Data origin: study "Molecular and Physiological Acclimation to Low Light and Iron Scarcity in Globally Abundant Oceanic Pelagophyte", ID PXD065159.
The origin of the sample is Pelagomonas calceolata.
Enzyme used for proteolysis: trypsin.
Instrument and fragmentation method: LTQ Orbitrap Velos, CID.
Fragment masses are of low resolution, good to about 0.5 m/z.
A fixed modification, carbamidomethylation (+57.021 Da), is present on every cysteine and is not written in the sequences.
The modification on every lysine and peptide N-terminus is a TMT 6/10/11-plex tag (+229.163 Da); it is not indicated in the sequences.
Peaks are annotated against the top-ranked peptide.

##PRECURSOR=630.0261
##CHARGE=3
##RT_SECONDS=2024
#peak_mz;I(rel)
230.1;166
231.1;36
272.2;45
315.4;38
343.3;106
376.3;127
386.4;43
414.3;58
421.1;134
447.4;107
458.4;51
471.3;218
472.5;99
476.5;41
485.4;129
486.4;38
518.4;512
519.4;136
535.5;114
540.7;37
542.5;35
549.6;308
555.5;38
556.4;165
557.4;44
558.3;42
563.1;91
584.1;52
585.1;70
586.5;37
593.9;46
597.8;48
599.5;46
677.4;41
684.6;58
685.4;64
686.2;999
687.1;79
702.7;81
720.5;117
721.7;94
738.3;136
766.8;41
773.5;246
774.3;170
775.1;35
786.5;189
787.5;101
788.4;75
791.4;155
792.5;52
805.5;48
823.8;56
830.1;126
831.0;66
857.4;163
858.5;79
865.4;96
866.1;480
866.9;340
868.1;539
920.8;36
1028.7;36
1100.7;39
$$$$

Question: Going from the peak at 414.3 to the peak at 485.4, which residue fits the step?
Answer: Difference 71.1, in line with alanine (A) (residue mass 71.0).

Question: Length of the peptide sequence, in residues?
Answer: Peptide length = 15 residues.

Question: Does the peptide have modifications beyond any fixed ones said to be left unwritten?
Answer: No, none to report.

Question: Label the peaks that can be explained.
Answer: 376.3 y1 +K | 447.4 y2 +A | 518.4 y3 +A | 720.5 y5 +SD | 791.4 y6 +A | 702.7 y12++ | 738.3 y13++ +A | 343.3 b1 +L | 414.3 b2 +A | 485.4 b3 +A | 556.4 b4 +A | 684.6 b6 +AG | 421.1 b7++ +R | 549.6 b9++ +QE | 686.2 b12++ +ASD | 721.7 b13++ +A | 315.4 a1 | 386.4 a2 | 773.5 y14++ or y6-H2O | 486.4 b3 isotope | 519.4 y3 isotope | 557.4 b4 isotope | 792.5 y6 isotope

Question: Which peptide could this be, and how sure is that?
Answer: LAAAAGRQEASDAAK 99%

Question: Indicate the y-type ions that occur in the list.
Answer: y1, y2, y3, y5, y6, y12 and y13.

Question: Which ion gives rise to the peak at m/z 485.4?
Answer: The ion at m/z 485.4 is b3, corresponding to the first 3 residues (LAA), charge 1+.

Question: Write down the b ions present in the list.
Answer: b1, b2, b3, b4, b6, b7, b9, b12 and b13.